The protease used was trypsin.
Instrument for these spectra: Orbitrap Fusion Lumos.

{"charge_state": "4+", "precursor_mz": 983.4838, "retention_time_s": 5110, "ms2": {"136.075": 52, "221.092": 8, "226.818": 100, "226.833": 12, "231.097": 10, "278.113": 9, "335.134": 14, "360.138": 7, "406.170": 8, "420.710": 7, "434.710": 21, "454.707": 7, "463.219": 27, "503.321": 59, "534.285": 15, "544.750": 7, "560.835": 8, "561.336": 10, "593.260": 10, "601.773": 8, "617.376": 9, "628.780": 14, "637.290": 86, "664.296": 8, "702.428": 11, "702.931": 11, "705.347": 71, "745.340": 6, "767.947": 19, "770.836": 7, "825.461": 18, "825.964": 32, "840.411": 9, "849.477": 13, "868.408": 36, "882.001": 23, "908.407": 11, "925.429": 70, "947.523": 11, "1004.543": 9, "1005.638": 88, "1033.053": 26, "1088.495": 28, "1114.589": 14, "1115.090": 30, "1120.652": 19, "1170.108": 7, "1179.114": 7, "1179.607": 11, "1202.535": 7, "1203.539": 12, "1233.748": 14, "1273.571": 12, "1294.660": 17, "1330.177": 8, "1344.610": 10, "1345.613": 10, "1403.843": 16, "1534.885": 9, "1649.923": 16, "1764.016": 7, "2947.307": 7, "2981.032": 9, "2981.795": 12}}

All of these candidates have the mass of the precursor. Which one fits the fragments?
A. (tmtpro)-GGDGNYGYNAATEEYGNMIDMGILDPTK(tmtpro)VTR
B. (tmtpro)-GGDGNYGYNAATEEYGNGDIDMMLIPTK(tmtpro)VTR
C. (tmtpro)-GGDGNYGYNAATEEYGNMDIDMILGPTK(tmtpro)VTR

A, which is (tmtpro)-GGDGNYGYNAATEEYGNMIDMGILDPTK(tmtpro)VTR.

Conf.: almost certain, 99%
Peak assignments: 136.075: immonium Y; 221.092: int. YG; 231.097: int. TE; 278.113: int. NY; 335.134: int. GNY; 360.138: int. TEE; 406.170: int. GYNA; 503.321: y(6)^2+; 534.285: b(3); 560.835: y(7)^2+; 561.336: y(7)^2+ 13C; 617.376: y(8)^2+; 702.428: y(10)^2+; 702.931: y(10)^2+ 13C; 705.347: b(5); 767.947: y(11)^2+; 825.461: y(12)^2+; 825.964: y(12)^2+ 13C; 840.411: a(6); 868.408: b(6); 882.001: y(13)^2+; 908.407: b(7)-NH3; 925.429: b(7); 947.523: y(14)^2+; 1004.543: y(15)^2+; 1005.638: y(6); 1033.053: y(16)^2+; 1088.495: b(8); 1114.589: y(17)^2+; 1115.090: y(17)^2+ 13C; 1120.652: y(7); 1170.108: y(18)-H2O^2+; 1179.114: y(18)^2+; 1179.607: y(18)^2+ 13C; 1202.535: b(9); 1233.748: y(8); 1273.571: b(10); 1344.610: b(11); 1345.613: b(11) 13C; 1403.843: y(10); 1534.885: y(11); 1649.923: y(12)